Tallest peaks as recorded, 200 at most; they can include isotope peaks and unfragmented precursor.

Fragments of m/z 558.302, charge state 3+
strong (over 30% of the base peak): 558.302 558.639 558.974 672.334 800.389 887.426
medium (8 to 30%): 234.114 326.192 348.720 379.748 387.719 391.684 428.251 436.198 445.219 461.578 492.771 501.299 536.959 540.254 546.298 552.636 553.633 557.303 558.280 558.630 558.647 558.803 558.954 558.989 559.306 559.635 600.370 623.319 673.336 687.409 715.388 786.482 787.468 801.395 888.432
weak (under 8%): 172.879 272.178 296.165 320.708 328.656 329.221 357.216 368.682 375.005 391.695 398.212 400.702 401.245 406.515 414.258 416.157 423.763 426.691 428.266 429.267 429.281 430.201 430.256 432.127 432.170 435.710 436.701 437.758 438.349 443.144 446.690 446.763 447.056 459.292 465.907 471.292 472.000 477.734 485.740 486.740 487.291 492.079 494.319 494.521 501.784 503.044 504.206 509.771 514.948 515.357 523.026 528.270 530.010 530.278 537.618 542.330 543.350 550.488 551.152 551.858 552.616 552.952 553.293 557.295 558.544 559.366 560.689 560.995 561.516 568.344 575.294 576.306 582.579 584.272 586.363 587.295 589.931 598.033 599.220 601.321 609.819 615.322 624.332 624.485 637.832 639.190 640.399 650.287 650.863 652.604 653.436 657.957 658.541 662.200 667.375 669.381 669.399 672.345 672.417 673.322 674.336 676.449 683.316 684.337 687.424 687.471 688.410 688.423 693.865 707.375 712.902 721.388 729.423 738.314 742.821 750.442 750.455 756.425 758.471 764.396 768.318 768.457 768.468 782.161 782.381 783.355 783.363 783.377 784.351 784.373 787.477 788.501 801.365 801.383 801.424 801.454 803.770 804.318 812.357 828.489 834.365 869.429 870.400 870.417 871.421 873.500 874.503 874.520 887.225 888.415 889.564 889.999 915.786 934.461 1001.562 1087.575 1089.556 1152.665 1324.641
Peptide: DKKTITVSQDEGVRP
Probability: 99%
Modified residues: none | Intensity explained: 30% | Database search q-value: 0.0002
Peak annotations:
y2 272.178
y7-H2O 2+ 391.695
y7 2+ 400.702
internal-ITVS 401.245
b8-H2O 2+ 428.251
y4 428.266
y4 isotope 429.267
y8-NH3 2+ 435.710
b9-NH3 2+ 492.771
precursor-NH3 3+ 552.616
precursor-NH3 3+ isotope 552.952
precursor 3+ 558.302
precursor 3+ isotope 558.639
b5-H2O 568.344
b5 586.363
b11 2+ 623.319
b6-H2O 669.399
y6 672.334
b6 687.409
b6 isotope 688.410
y13 2+ 715.388
b7-H2O 768.457
y7-H2O 782.381
y7-NH3 783.363
y7-NH3 isotope 784.373
b7 786.482
y7 800.389
y7 isotope 801.395
y8-H2O 869.429
y8-NH3 870.400
b8 873.500
b8 isotope 874.503
y8 887.426
y8 isotope 888.432
b9 1001.562

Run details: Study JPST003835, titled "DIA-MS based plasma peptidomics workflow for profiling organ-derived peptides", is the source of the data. Derived from Mus musculus. The sample: material: liver; extract: endogenous peptide extract. Sample preparation did not include digestion with a protease. The instrument in this experiment was timsTOF HT.